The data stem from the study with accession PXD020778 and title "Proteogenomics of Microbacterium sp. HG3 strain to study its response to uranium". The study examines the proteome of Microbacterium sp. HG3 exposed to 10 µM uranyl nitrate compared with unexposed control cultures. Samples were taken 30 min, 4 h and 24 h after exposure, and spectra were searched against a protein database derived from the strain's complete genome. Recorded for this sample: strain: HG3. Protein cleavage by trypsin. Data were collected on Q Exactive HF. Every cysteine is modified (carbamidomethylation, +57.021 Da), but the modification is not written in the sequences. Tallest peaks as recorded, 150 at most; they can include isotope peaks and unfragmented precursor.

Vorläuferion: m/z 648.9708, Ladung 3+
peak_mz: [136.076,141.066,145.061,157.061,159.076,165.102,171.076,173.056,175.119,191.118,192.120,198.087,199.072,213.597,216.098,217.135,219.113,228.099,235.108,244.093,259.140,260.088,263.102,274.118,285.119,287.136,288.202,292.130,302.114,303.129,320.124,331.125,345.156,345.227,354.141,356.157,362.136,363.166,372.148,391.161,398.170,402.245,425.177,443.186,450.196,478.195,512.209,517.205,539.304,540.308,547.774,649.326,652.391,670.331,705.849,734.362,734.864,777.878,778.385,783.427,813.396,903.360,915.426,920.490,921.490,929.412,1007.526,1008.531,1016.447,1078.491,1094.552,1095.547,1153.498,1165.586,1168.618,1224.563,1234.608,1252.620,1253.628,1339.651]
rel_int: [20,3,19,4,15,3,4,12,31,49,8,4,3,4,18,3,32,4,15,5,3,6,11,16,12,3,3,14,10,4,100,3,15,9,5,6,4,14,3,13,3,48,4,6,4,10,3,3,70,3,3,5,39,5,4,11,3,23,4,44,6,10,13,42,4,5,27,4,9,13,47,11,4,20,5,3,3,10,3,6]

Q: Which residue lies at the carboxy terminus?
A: Arginine, i.e. R.

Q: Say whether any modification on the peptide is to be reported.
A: No modification to report.

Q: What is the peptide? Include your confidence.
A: GDFASGASSASSHMIHGGIR
Match probability: 99%

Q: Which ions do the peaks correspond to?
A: 141.066 int(AS-H2O) | 145.061 a2 | 159.076 int(AS) | 173.056 b2 | 175.119 y1 | 191.118 int(FA-CO) | 192.120 int(FA-CO) 13C | 198.087 int(ASG-H2O) | 216.098 int(ASG) | 219.113 int(FA) | 235.108 int(DF-CO) | 263.102 int(DF) | 287.136 int(ASGA) | 288.202 y2 | 292.130 a3 | 302.114 b3-H2O | 303.129 int(SGAS) | 320.124 b3 | 345.227 y3 | 363.166 a4 | 391.161 b4 | 402.245 y4 | 450.196 a5 | 478.195 b5 | 517.205 b6-H2O | 539.304 y5 | 540.308 y5 13C | 547.774 y10 2+ | 652.391 y6 | 670.331 y13 2+ | 705.849 y14 2+ | 734.362 y15 2+ | 734.864 y15 2+ 13C | 777.878 y16 2+ | 778.385 y16 2+ 13C | 783.427 y7 | 813.396 y17 2+ | 920.490 y8 | 921.490 y8 13C | 1007.526 y9 | 1008.531 y9 13C | 1094.552 y10 | 1095.547 y10 13C | 1165.586 y11 | 1234.608 y12-H2O | 1252.620 y12 | 1253.628 y12 13C | 1339.651 y13

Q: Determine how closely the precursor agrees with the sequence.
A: The error is -0.1 ppm relative to the theoretical m/z of 648.9709.

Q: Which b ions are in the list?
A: b2, b3, b4 and b5.